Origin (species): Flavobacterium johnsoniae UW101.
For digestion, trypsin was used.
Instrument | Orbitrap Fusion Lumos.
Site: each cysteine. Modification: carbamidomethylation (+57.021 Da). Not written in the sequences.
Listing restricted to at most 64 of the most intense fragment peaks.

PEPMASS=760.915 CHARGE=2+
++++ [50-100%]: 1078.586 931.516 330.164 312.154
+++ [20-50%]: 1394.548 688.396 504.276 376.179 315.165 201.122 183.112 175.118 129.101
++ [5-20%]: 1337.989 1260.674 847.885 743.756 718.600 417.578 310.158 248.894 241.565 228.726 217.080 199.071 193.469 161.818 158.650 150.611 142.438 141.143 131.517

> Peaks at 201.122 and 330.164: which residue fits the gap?
Difference 129.042, in line with glutamate (E) (residue mass 129.043).

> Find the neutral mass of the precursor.
Mass (neutral) 1519.815 Da, computed as (m/z − 1.00728) × 2.

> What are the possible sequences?
LSEIFGSVALKNDK (confidence 0.99)

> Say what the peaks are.
129.101 [y1-H2O] | 183.112 [b2-H2O] | 199.071 [int SE-H2O] | 201.122 [b2] | 217.080 [int SE] | 312.154 [b3-H2O] | 315.165 [int GSVA] | 330.164 [b3] | 376.179 [y3] | 504.276 [y4] | 688.396 [y6] | 931.516 [y9] | 1078.586 [y10]

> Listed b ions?
b2 and b3.

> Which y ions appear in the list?
y3, y4, y6, y9 and y10.

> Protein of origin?
Peptidase S45, penicillin amidase (Fjoh_0502, A5FMN7), residues 93 to 106.